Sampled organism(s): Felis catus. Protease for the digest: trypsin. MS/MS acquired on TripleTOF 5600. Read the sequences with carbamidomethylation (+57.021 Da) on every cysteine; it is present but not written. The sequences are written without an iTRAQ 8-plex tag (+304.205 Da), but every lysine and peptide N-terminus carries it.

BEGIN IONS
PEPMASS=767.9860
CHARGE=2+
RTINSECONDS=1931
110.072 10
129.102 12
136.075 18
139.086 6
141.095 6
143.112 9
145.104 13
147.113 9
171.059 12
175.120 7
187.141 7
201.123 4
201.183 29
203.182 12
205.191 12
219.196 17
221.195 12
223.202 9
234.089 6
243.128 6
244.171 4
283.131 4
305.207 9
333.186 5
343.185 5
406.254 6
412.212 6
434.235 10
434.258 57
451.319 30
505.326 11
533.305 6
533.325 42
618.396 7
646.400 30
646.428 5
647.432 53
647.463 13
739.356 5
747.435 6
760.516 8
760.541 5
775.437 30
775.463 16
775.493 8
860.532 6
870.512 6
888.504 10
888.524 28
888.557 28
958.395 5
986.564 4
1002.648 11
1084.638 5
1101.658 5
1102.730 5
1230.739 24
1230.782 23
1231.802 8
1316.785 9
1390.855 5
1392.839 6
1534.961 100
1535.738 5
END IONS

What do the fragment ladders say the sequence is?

Taking the precursor at m/z 767.9860 with its charge of 2+, we get a neutral mass of 1533.957 Da.

The y ions, taken from the C-terminus, build up from water plus a proton (19.018):
y1 451.319: +432.301 = K(+304.21)
y3 647.432: +196.113 = a gap that fits P + V (order open)
y4 760.516: +113.084 = L/I
y6 1002.648: +242.132 = a gap that fits E + L/I (order open)
How far from the last y ion to MH+? 532.32 = a gap that fits D + L/I, or E + V, or M + P, after taking off the terminal +304.21 (order open)

Take a proton (1.007) as the start and read the b series from the N-terminus:
b1 434.258: +433.251 = E with the terminal +304.21
b2 533.325: +99.067 = V
b3 646.400: +113.075 = L/I
b5 888.524: +242.124 = a gap that fits E + L/I (order open)
b7 1084.638: +196.114 = a gap that fits P + V (order open)
Final b -> MH+ less water: 432.32 = K(+304.21)

Between the cleavages of b 646.400 and y 760.516, by the precursor mass: 129.06 = E

Result: EVLEL<196.114>K, incomplete where a mass is shown. Any L could be I.

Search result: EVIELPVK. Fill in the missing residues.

196.114 Da is PV, whose residues add up to 196.121.
The peptide's calculated mass is 1533.959 Da.

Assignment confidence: 99%
Fragment annotation: 451.319: y1, 647.432: y3, 760.516: y4, 1002.648: y6, 434.258: b1, 533.325: b2, 646.400: b3, 775.463: b4, 888.524: b5, 1084.638: b7, 870.512: b5-H2O, 406.254: a1, 505.326: a2, 860.532: a5, 1534.961: parent